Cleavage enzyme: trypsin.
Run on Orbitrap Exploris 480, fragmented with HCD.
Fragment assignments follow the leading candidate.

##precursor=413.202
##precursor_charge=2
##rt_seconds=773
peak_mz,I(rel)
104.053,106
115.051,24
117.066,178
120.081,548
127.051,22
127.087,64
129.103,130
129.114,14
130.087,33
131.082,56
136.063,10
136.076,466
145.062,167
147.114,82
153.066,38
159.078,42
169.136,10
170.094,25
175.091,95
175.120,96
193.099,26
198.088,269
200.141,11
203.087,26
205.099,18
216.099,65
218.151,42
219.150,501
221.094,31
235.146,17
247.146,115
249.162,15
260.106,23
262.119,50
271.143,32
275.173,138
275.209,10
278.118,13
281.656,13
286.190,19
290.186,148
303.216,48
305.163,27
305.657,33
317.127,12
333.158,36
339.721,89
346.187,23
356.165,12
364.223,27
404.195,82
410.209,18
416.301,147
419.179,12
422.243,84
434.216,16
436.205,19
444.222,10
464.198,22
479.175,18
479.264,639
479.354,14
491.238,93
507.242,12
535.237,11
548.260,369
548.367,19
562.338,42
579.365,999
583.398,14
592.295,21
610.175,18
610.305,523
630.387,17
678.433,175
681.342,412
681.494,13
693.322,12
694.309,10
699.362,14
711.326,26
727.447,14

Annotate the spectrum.
147.114 -> y1+ | 218.151 -> y2+ | 275.173 -> y3+ | 422.243 -> y4+ | 479.264 -> y5+ | 610.305 -> y6+ | 305.657 -> y6++ | 681.342 -> y7+ | 145.062 -> b2+ | 216.099 -> b3+ | 129.103 -> y1-H2O+ | 130.087 -> y1-NH3+ | 200.141 -> y2-H2O+ | 127.051 -> b2-H2O+ | 198.088 -> b3-H2O+ | 117.066 -> a2+ | 404.195 -> precursor-H2O++ | 131.082 -> internal-SA-CO | 159.078 -> internal-SA | 175.091 -> internal-AM-CO | 203.087 -> internal-AM | 205.099 -> internal-GF | 260.106 -> internal-AMG | 262.119 -> internal-GFG | 333.158 -> internal-GFGA | 104.053 -> immonium M | 120.081 -> immonium F

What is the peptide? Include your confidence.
{"GSAMGFGAK": 0.99}